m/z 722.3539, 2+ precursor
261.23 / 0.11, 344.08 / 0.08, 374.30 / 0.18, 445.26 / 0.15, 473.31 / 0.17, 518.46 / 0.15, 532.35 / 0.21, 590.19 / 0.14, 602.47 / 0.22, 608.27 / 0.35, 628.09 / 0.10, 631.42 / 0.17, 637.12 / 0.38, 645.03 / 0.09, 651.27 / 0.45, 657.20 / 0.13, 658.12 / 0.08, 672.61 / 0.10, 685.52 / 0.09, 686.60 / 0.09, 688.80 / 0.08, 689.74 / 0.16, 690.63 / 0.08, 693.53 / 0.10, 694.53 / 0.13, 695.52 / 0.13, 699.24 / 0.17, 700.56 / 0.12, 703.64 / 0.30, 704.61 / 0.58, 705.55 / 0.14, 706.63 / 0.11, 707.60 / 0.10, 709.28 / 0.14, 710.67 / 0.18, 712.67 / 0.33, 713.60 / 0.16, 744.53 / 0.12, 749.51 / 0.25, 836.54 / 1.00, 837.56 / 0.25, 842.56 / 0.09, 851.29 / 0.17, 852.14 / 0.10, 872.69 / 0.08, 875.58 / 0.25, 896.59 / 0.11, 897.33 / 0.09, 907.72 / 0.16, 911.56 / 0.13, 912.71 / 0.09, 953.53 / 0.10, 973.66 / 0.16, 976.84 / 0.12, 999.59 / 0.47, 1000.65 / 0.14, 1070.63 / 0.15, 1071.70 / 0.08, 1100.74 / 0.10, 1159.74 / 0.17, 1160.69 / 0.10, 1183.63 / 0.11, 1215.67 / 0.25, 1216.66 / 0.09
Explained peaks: y2+ (261.23), b3+ (344.08), y3+ (374.30), b4+ (445.26), y4+ (473.31), y5+ (602.47), b5+ (608.27), y6+ (749.51), y7+ (836.54), y7+ isotope (837.56), b7+ (842.56), b8-H2O+ (953.53), y8+ (999.59), y8+ isotope (1000.65), b9+ (1070.63), b9+ isotope (1071.70), y9+ (1100.74), b10+ (1183.63), y10+ (1215.67), y10+ isotope (1216.66)
Hits:
#1 LDDTYSFQ[+0.9840]VINK (0.99)
Elemental formula: C65H98N14O23
Precursor error: +0.2 ppm
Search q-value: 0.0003
Species: Homo sapiens
Residues the ladder does not order: L1-D2, N11-K12

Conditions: The sample derives from Homo sapiens. The sample: strain: HEK293T; material: cells; treatment: bait: MALAT1-targeting guide RNA; method: CARPID proximity labelling, LC-MS/MS. The proteins had been digested by trypsin. The fragment scans are low resolution (about ±0.5 m/z).